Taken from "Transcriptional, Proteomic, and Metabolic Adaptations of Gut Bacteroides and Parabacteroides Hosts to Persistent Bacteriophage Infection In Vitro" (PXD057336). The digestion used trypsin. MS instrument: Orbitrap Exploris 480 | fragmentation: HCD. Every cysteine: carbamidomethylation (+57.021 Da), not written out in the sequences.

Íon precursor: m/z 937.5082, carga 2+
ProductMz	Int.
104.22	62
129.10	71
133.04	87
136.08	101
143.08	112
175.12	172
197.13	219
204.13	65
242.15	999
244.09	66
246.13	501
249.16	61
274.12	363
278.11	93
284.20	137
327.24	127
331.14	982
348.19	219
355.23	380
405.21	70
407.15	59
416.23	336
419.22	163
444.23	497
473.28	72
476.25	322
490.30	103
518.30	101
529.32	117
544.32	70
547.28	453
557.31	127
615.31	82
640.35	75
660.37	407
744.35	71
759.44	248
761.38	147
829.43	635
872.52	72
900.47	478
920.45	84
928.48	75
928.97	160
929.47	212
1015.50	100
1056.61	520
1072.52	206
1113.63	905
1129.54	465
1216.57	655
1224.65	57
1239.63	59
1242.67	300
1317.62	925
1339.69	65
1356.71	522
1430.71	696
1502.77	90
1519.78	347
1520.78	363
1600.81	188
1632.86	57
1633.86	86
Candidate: AAVLYNEGPSLVIAGAGSGK, firm, 99%
Mods: none; Formula: C83H136N22O27; Monoisotopic mass: 1872.9945 Da; Precursor mass error: +3.9 ppm; Matched intensity: 48%; Cleavages seen: 15 of 19; Observed mass: 1873.002 Da
Ions assigned: 129.10 (y1-H2O); 136.08 (imm. Y); 143.08 (b2); 204.13 (y2); 242.15 (b3); 244.09 (int(NE)); 278.11 (int(YN)); 284.20 (int(AVL)); 327.24 (a4); 348.19 (y4); 355.23 (b4); 407.15 (int(YNE)); 419.22 (y5); 476.25 (y6); 490.30 (a5); 518.30 (b5); 547.28 (y7); 557.31 (y13++); 615.31 (b6-NH3); 660.37 (y8); 744.35 (b7-NH3); 759.44 (y9); 761.38 (b7); 872.52 (y10); 1056.61 (y12); 1113.63 (y13); 1224.65 (y14-H2O); 1242.67 (y14); 1339.69 (y15-NH3); 1356.71 (y15); 1519.78 (y16); 1520.78 (y16 13C); 1632.86 (y17); 1633.86 (y17 13C)
Likely co-fragmented peptide: CIGILTSGGDAPGMNAAIR/2 at m/z 937.46, with 175.12 (y1); 274.12 (b2); 331.14 (b3); 444.23 (b4); 544.32 (y5); 829.43 (y8); 900.47 (y9); 1015.50 (y10); 1072.52 (y11); 1129.54 (y12); 1216.57 (y13); 1317.62 (y14); 1430.71 (y15); 1600.81 (y17)